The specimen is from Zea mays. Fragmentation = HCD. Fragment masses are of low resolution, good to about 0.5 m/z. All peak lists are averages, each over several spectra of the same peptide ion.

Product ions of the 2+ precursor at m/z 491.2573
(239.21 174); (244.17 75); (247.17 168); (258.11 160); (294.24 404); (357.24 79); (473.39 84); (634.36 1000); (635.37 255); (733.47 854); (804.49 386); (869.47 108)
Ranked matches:
1. LAVFDAAM(ox)K: 0.60
Fragment assignments:
(239.21 174) unknown; (244.17 75) unknown; (247.17 168) unknown; (258.11 160) unknown; (294.24 404) y2; (357.24 79) unknown; (473.39 84) unknown; (634.36 1000) unknown; (635.37 255) unknown; (733.47 854) unknown; (804.49 386) unknown; (869.47 108) unknown